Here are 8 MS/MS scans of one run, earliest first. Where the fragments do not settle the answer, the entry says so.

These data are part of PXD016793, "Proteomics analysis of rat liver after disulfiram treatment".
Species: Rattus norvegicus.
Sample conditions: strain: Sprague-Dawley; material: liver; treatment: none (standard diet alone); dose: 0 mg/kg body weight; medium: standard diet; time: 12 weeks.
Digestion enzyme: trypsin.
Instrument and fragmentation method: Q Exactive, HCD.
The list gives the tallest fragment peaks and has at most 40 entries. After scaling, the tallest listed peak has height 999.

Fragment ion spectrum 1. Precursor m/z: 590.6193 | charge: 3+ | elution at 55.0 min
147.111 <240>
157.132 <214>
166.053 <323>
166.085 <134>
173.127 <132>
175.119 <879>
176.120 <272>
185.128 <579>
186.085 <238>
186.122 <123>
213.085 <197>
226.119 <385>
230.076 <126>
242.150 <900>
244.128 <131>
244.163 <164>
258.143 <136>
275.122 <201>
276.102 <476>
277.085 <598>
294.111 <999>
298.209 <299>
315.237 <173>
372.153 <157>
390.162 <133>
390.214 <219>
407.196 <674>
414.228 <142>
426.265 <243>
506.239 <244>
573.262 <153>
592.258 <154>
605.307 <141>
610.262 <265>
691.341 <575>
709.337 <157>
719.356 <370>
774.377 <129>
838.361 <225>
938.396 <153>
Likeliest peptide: HHATYVNN(deam)LNVTEEK
Reliability: low
Not ruled out: HHATYVN(deam)NLNVTEEK - low
Neutral mass: 1768.836 Da
Identified fragments, taking the likeliest candidate:
- y1, 147.111
- y4, 506.239
- y5, 605.307
- y6, 719.356
- b2, 275.122
- b5, 610.262
- b6, 709.337
- b8, 938.396
- y2-H2O, 258.143
- b5-H2O, 592.258

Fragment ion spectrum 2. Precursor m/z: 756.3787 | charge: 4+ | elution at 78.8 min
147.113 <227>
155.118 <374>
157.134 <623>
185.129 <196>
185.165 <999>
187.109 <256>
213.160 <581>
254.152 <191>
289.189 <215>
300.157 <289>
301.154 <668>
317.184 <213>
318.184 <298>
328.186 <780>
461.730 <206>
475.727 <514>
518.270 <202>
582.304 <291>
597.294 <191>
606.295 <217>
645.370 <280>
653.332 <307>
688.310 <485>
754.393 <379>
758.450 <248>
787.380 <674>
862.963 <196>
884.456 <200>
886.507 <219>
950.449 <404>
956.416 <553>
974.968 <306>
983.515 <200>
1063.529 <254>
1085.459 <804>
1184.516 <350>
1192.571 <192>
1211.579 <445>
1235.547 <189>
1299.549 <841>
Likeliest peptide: ALNDHHVYLEGTLLKPN(deam)M(ox)LTAGHAC(cam)TK via the M+1 peak
Reliability: moderate
Not ruled out: ALNDHHVYLEGTLLKPNM(ox)LTAGHAC(cam)TK via the M+2 peak - very low
Neutral mass: 3021.486 Da (M+1 peak)
Identified fragments, taking the likeliest candidate:
- y1, 147.113
- b2, 185.129
- b6, 688.310
- b7, 787.380
- b8, 950.449
- b8^2+, 475.727
- b9, 1063.529
- b10, 1192.571
- a2, 157.134
- internal LEG, 300.157

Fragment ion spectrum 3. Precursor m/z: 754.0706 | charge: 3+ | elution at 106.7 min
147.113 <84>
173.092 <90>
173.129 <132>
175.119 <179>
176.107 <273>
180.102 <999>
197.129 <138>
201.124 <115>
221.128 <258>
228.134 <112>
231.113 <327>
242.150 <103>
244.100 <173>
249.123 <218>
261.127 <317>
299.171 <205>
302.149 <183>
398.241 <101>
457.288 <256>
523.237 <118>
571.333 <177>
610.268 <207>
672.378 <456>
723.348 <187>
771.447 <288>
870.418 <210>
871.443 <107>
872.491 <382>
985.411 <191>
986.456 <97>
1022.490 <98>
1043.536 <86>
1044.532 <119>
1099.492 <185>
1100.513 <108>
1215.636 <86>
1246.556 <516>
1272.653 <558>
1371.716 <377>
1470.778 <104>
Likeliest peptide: FTATAGIQVVGDDLTVTNPK(cam)R
Reliability: moderate
Not ruled out: nothing close
Neutral mass: 2259.190 Da
Identified fragments:
- y1, 175.119
- y3, 457.288
- y4, 571.333
- y5, 672.378
- y6, 771.447
- y7, 872.491
- y10, 1215.636
- y11, 1272.653
- y12, 1371.716
- y13, 1470.778
- b2, 249.123
- b20^2+, 1043.536
- b2-H2O, 231.113
- b3-H2O, 302.149
- a2, 221.128
- internal TA, 173.092
- internal TV-CO, 173.129
- internal TV, 201.124
- internal QV, 228.134
- internal IQ, 242.150
- internal GIQ, 299.171
- internal GIQV, 398.241

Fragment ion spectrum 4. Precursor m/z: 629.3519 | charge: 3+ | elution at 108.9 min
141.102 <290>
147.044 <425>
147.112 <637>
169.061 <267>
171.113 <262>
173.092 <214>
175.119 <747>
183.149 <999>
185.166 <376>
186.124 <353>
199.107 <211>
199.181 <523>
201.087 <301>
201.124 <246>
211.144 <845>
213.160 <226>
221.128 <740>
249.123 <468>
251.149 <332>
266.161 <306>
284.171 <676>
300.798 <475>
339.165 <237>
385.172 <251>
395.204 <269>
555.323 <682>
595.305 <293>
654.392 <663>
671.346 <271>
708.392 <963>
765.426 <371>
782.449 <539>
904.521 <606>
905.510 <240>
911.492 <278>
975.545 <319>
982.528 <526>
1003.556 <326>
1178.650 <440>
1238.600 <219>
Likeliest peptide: IPLPTS(fo)APVAEQVSALHK
Reliability: low
Not ruled out: IPLPT(fo)SAPVAEQVSALHK - very low; (fo)-IPLPTSAPVAEQVSALHK - very low
Neutral mass: 1885.034 Da
Identified fragments, taking the likeliest candidate:
- y1, 147.112
- y2, 284.171
- y5, 555.323
- y6, 654.392
- y7, 782.449
- y8, 911.492
- y9, 982.528
- y11, 1178.650
- b2, 211.144
- b7, 708.392
- b10, 975.545
- y2-H2O, 266.161
- y7-NH3, 765.426
- a2, 183.149
- internal VA, 171.113
- internal AE-CO, 173.092
- internal PT, 199.107
- internal AE, 201.087
- internal LH, 251.149
- internal PTS(fo)A, 385.172
- internal PLPTS(fo)A, 595.305

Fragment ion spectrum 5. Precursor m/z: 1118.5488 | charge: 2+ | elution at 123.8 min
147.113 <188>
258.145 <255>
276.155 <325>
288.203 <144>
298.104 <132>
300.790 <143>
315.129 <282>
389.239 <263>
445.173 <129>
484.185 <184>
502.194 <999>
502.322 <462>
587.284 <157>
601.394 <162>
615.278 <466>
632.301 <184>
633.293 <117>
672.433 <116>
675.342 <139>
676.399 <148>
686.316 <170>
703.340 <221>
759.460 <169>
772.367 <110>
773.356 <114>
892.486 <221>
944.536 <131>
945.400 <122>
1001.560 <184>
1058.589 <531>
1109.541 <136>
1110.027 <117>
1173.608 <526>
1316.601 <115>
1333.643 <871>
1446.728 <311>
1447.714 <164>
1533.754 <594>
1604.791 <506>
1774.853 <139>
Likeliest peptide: QGEFGLASIC(cam)N(deam)GGGGASAVLIEK
Reliability: very high
Not ruled out: nothing close
Mods: carbamidomethylation on C10 and deamidation on N11; Formula: C95H154N26O34S; Theoretical neutral mass: 2235.0841 Da; Error: -0.5 ppm; Neutral mass: 2235.083 Da; Order taken from the database: Q1-E3, F4-L6, G14-A16
Identified fragments:
- y1, 147.113
- y2, 276.155
- y3, 389.239
- y4, 502.322
- y5, 601.394
- y6, 672.433
- y7, 759.460
- y10, 944.536
- y11, 1001.560
- y12, 1058.589
- y13, 1173.608
- y14, 1333.643
- y15, 1446.728
- y16, 1533.754
- y17, 1604.791
- b3, 315.129
- b6, 632.301
- b7, 703.340
- y2-H2O, 258.145
- b3-NH3, 298.104
- b4-NH3, 445.173
- b5-NH3, 502.194
- b6-NH3, 615.278
- b7-NH3, 686.316
- b8-H2O, 772.367
- a7, 675.342
- parent-H2O^2+, 1109.541
- parent-NH3^2+, 1110.027

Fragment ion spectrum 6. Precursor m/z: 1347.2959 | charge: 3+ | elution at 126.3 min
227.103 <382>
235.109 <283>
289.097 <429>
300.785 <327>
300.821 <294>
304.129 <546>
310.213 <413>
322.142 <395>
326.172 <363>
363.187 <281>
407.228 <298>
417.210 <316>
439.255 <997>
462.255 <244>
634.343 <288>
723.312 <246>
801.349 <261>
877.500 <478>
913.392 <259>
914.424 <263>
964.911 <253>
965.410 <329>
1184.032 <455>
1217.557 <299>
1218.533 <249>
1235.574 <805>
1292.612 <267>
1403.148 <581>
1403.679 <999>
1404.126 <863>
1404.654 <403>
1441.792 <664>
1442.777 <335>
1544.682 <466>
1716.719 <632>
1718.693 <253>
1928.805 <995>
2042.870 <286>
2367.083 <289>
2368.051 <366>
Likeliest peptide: YASIC(cam)QQN(deam)GLVPIVEPEVLPDGDHDLEHC(cam)QYVSEK
Reliability: moderate
Not ruled out: nothing close
Neutral mass: 4038.866 Da
Identified fragments:
- y3, 363.187
- y4, 462.255
- y7, 913.392
- y10, 1292.612
- y12, 1544.682
- y14, 1716.719
- y16, 1928.805
- y16^2+, 964.911
- y20, 2367.083
- y20^2+, 1184.032
- y24^2+, 1403.148
- b2, 235.109
- b3, 322.142
- b6, 723.312
- b11, 1235.574
- b3-H2O, 304.129
- b4-H2O, 417.210
- b11-H2O, 1217.557
- b11-NH3, 1218.533
- internal EP, 227.103
- internal C(cam)Q, 289.097
- internal LVP, 310.213
- internal VEP, 326.172
- internal PIVE, 439.255
- y16^2+ isotope, 965.410

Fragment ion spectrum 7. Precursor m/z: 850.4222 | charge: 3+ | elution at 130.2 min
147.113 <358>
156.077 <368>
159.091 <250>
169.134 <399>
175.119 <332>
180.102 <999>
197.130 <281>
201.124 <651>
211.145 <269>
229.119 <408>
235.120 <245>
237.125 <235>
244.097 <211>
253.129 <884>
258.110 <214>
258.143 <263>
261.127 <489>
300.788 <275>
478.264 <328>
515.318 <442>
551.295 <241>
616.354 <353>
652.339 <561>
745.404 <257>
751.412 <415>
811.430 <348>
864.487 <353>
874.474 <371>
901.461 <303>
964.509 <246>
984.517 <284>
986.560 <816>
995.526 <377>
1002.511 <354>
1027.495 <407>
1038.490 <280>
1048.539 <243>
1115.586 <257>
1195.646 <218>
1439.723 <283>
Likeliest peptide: SSISHSVLSEMQM(ox)IEQETPLSAK via the M+1 peak
Reliability: low
Not ruled out: SSISHSVLSEM(ox)QMIEQETPLSAK via the M+1 peak - low
Neutral mass: 2548.245 Da (M+1 peak)
Identified fragments, taking the likeliest candidate:
- y1, 147.113
- y5, 515.318
- y6, 616.354
- y7, 745.404
- y9, 1002.511
- y10, 1115.586
- b8, 811.430
- b10, 1027.495
- y2-NH3, 201.124
- y9-H2O, 984.517

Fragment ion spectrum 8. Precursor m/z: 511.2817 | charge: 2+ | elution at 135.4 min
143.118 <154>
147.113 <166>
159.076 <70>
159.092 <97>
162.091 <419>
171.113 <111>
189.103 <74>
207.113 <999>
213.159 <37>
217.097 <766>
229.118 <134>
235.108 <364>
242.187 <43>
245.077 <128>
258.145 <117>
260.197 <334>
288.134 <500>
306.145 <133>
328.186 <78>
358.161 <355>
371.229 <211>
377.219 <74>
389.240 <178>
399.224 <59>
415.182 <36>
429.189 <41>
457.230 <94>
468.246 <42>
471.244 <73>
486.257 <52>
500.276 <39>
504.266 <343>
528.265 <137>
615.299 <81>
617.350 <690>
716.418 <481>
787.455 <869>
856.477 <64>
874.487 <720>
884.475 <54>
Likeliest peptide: FSAVLDELK
Reliability: very high
Not ruled out: nothing close
Mods: none; Formula: C47H76N10O15; Theoretical neutral mass: 1020.5492 Da; Error: -0.3 ppm; Neutral mass: 1020.549 Da; Order taken from the database: none
Identified fragments:
- y1, 147.113
- y2, 260.197
- y3, 389.240
- y4, 504.266
- y5, 617.350
- y6, 716.418
- y7, 787.455
- y8, 874.487
- b2, 235.108
- b3, 306.145
- y2-H2O, 242.187
- y3-H2O, 371.229
- y4-H2O, 486.257
- y8-H2O, 856.477
- b2-H2O, 217.097
- b3-H2O, 288.134
- a2, 207.113
- internal AV-CO, 143.118
- internal SA, 159.076
- internal AV, 171.113
- internal VL, 213.159
- internal LD, 229.118
- internal DE, 245.077
- internal SAV, 258.145
- internal VLD, 328.186
- internal LDE, 358.161
- internal AVLD, 399.224
- internal VLDE, 457.230
- internal LDEL, 471.244